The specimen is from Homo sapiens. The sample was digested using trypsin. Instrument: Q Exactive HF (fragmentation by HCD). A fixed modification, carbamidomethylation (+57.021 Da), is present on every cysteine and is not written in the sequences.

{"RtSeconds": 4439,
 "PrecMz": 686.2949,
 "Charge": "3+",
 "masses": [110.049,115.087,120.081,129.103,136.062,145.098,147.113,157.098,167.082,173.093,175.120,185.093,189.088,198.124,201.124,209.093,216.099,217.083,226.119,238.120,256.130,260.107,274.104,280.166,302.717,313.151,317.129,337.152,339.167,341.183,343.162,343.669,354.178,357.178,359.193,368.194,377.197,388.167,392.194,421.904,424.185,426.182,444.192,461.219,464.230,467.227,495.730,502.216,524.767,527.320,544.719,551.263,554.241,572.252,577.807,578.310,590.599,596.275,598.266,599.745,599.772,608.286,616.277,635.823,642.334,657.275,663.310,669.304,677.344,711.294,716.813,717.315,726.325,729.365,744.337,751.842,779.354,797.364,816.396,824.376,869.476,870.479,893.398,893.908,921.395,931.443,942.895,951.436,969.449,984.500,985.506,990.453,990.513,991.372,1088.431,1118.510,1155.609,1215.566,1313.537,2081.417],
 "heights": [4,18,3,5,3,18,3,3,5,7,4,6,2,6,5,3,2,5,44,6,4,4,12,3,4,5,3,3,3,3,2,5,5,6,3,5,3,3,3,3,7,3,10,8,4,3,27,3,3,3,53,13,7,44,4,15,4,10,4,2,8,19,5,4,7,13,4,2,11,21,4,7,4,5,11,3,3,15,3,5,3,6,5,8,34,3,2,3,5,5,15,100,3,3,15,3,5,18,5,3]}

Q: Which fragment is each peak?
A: 175.120 [y1], 377.197 [y3], 464.230 [y4], 551.263 [y5], 711.294 [y6], 824.376 [y7], 991.372 [y8], 1088.431 [y9], 544.719 [y9^2+], 1313.537 [y11], 657.275 [y11^2+], 942.895 [y17^2+], 173.093 [b2], 357.178 [b4], 616.277 [b7], 744.337 [b8], 969.449 [b10], 893.398 [y8-98], 990.453 [y9-98], 495.730 [y9-98^2+], 1118.510 [y10-98], 599.745 [y10-18^2+], 1215.566 [y11-98], 608.286 [y11-98^2+], 893.908 [y17-98^2+], 339.167 [b4-18], 467.227 [b6-18], 598.266 [b7-18], 726.325 [b8-18], 951.436 [b10-18], 145.098 [a2], 157.098 [internal-PS-28], 167.082 [internal-PS-18], 185.093 [internal-PS], 198.124 [internal-QP-28], 216.099 [internal-SAG], 226.119 [internal-QP], 238.120 [internal-APS-18], 256.130 [internal-APS], 260.107 [internal-MQ], 313.151 [internal-PSAG], 317.129 [internal-GMQ], 354.178 [internal-QPQ], 388.167 [internal-AGMQ], 444.192 [internal-PSAGM], 572.252 [internal-PSAGMQ]

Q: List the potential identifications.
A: TAPSAGMQPQPS(+79.97)LCSSAMR 0.99

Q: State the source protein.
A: Calcium/calmodulin-dependent protein kinase type II subunit gamma (CAMK2G, Q13555), residues 408 to 426.

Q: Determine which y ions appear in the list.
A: y1, y3, y4, y5, y6, y7, y8, y9, y11 and y17.